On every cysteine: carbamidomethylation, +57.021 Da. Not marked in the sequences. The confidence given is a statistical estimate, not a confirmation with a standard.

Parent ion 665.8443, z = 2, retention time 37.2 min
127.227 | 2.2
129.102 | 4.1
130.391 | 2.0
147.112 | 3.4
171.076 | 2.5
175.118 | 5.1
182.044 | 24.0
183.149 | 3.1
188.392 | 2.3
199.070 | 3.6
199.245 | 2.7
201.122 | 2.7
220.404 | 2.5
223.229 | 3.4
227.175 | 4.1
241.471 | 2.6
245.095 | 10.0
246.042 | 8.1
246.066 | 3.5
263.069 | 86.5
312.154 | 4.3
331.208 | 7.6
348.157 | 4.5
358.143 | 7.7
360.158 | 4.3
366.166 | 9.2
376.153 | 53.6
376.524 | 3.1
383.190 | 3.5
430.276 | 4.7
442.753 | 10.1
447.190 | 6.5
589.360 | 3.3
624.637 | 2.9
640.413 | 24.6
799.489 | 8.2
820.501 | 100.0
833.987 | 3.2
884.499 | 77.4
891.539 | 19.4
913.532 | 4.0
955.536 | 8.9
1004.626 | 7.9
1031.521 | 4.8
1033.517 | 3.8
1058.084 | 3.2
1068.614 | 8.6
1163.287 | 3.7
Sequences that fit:
1. DM[Oxidation]LAPM[Oxidation]PIVGVR	very high
Formula: C57H99N15O17S2 | Calculated monoisotopic mass: 1329.6785 Da | Matched intensity: 78% | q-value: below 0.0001 | Protein: Peptidase (Fjoh_1097, A5FKZ1) | Residues: 198-209 | Protein's organism: Flavobacterium johnsoniae | Neutral mass: 1329.674 Da | Order not shown by the fragments: D1-M2, P5-M6, P7-I8, G10-V11
Assigned peaks:
127.227 | 2.2 (unassigned)
129.102 | 4.1 (unassigned)
130.391 | 2.0 (unassigned)
147.112 | 3.4 (unassigned)
171.076 | 2.5 (unassigned)
175.118 | 5.1 (y1)
182.044 | 24.0 (unassigned)
183.149 | 3.1 (unassigned)
188.392 | 2.3 (unassigned)
199.070 | 3.6 (b2-64)
199.245 | 2.7 (unassigned)
201.122 | 2.7 (unassigned)
220.404 | 2.5 (unassigned)
223.229 | 3.4 (unassigned)
227.175 | 4.1 (unassigned)
241.471 | 2.6 (unassigned)
245.095 | 10.0 (PM[Oxidation] internal)
246.042 | 8.1 (unassigned)
246.066 | 3.5 (unassigned)
263.069 | 86.5 (b2)
312.154 | 4.3 (b3-64)
331.208 | 7.6 (y3)
348.157 | 4.5 (a3)
358.143 | 7.7 (b3-18)
360.158 | 4.3 (unassigned)
366.166 | 9.2 (unassigned)
376.153 | 53.6 (b3)
376.524 | 3.1 (unassigned)
383.190 | 3.5 (b4-64)
430.276 | 4.7 (y4)
442.753 | 10.1 (y8^2)
447.190 | 6.5 (b4)
589.360 | 3.3 (unassigned)
624.637 | 2.9 (unassigned)
640.413 | 24.6 (y6)
799.489 | 8.2 (unassigned)
820.501 | 100.0 (y8-64)
833.987 | 3.2 (unassigned)
884.499 | 77.4 (y8)
891.539 | 19.4 (y9-64)
913.532 | 4.0 (unassigned)
955.536 | 8.9 (y9)
1004.626 | 7.9 (y10-64)
1031.521 | 4.8 (unassigned)
1033.517 | 3.8 (unassigned)
1058.084 | 3.2 (unassigned)
1068.614 | 8.6 (y10)
1163.287 | 3.7 (unassigned)

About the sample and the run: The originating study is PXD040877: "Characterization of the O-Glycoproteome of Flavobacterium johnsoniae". Organism: Flavobacterium johnsoniae UW101. The digest was prepared with trypsin. The mass spectrometer used for acquisition was Orbitrap Fusion Lumos.